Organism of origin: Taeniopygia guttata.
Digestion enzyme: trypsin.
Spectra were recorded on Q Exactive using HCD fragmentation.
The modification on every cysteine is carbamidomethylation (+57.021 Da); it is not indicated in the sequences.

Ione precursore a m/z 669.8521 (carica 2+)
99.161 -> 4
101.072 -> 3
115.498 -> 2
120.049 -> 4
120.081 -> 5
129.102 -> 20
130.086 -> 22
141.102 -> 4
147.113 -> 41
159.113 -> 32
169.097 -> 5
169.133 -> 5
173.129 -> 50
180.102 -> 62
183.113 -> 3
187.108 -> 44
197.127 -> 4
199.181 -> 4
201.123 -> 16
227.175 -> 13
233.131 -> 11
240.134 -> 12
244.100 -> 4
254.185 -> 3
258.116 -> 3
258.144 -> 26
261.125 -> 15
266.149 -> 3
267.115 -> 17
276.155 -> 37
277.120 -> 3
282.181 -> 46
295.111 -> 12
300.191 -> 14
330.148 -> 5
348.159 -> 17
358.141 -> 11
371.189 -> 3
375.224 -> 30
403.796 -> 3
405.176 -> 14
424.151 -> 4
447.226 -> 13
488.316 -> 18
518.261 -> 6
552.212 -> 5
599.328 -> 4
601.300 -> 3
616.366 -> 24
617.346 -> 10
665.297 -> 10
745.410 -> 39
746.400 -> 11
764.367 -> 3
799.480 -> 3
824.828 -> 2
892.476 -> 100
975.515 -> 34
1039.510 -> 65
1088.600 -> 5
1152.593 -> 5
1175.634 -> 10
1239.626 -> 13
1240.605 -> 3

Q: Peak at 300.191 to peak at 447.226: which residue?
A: For a gap of 147.035, the match is methionine (M) with oxidation, with residue mass 147.035.

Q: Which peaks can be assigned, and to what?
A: 892.476 = y7, 1039.510 = y8, 173.129 = internal-SI-CO, 282.181 = b3-H2O, 187.108 = b2, 147.113 = y1, 745.410 = y6, 276.155 = y2, 975.515 = y8-CH4SO, 159.113 = a2, 375.224 = y3, 258.144 = y2-H2O, 616.366 = y5, 130.086 = y1-NH3, 129.102 = y1-H2O, 267.115 = internal-M(ox)F-CO, 348.159 = internal-SIM(ox), 201.123 = internal-SI, 261.125 = internal-IM(ox), 300.191 = b3, 405.176 = internal-FEQ, 1239.626 = y10, 447.226 = b4, 295.111 = internal-M(ox)F, 233.131 = internal-IM(ox)-CO, 1175.634 = y10-CH4SO, 518.261 = internal-FEQL, 1088.600 = y9-CH4SO, 552.212 = internal-M(ox)FEQ, 1152.593 = y9, 169.097 = b2-H2O, 120.081 = Imm-F, 330.148 = internal-SIM(ox)-H2O, 424.151 = internal-M(ox)FE, 371.189 = internal-EQL, 101.072 = Imm-Q, 183.113 = internal-SI-H2O, 277.120 = internal-FE

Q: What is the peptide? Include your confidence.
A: VSIM(ox)FEQLVEK (99%)

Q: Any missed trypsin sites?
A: It has none.

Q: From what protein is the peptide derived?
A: Apovitellenin-1 (LOC100227541, H0ZT64), residues 84 to 94.

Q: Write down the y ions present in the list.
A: y1, y2, y3, y5, y6, y7, y8, y9 and y10.

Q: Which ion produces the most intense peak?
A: Assignment for m/z 892.476: y7, i.e. the last 7 residues (FEQLVEK), charge 1+.